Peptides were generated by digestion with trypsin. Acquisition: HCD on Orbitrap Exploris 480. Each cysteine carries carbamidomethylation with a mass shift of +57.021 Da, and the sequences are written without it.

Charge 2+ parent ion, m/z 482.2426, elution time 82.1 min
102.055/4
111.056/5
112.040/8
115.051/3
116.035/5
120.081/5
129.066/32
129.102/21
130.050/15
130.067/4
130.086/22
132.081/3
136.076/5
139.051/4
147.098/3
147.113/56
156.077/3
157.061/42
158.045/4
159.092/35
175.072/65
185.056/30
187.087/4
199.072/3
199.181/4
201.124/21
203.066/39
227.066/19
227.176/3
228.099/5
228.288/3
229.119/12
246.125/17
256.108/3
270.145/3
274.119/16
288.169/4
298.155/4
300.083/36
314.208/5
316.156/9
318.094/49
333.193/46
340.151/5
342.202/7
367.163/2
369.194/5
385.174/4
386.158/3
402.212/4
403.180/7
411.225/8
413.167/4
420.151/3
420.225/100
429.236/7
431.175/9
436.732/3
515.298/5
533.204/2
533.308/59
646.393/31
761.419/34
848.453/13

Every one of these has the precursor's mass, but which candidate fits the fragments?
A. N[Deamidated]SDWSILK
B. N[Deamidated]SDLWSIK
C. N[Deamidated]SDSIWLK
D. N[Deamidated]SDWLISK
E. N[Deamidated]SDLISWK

Choose E, N[Deamidated]SDLISWK.

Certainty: firm, 99%
Explained peaks: 129.102 y1-H2O | 130.086 y1-NH3 | 147.113 y1 | 159.092 W immonium | 175.072 a2 | 185.056 b2-H2O | 199.181 internal-LI-CO | 201.124 internal-IS | 203.066 b2 | 227.176 internal-LI | 229.119 internal-DL | 246.125 internal-SW-CO | 256.108 internal-SW-H2O | 274.119 internal-SW | 300.083 b3-H2O | 314.208 internal-LIS | 318.094 b3 | 333.193 y2 | 342.202 internal-DLI | 402.212 y3-H2O | 403.180 a4 | 413.167 b4-H2O | 420.225 y3 | 429.236 internal-SDLI | 431.175 b4 | 515.298 y4-H2O | 533.308 y4 | 646.393 y5 | 761.419 y6 | 848.453 y7